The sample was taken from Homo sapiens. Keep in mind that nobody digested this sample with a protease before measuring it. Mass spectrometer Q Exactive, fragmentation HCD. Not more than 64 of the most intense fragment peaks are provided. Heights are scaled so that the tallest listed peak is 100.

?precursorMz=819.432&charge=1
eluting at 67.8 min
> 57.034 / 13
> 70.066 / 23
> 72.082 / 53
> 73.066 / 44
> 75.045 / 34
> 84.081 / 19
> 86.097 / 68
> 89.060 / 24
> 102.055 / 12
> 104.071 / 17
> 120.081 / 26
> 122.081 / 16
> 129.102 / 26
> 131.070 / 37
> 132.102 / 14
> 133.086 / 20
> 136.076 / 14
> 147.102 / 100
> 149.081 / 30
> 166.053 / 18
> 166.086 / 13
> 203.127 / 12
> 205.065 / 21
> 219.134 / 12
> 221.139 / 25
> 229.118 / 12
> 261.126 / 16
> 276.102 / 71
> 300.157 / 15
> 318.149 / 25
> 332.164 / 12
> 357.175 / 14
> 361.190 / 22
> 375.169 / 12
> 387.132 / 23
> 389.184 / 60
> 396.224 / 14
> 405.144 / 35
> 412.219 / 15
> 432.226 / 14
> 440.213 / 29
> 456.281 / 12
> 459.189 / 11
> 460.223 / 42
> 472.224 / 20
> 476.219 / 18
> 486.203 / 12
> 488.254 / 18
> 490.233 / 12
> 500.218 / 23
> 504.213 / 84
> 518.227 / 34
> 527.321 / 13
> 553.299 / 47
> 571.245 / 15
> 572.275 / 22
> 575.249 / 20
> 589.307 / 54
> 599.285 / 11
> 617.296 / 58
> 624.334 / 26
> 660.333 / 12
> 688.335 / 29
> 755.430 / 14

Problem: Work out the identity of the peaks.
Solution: 132.102 y1+; 229.118 b2+; 300.157 b3+; 357.175 b4+; 504.213 b5+; 617.296 b6+; 688.335 b7+; 456.281 y5-CH4SO+; 527.321 y6-CH4SO+; 440.213 b5-CH4SO+; 486.203 b5-H2O+; 553.299 b6-CH4SO+; 599.285 b6-H2O+; 624.334 b7-CH4SO+; 476.219 a5+; 755.430 precursor-CH4SO+; 276.102 AGM(ox) internal; 318.149 GM(ox)I internal; 332.164 M(ox)IA internal; 389.184 AGM(ox)I internal; 405.144 EAGM(ox) internal; 72.082 imm. V; 86.097 imm. L/I; 102.055 imm. E

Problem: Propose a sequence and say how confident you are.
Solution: VEAGM(ox)IAL
Certainty: 0.99

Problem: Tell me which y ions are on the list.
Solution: y1.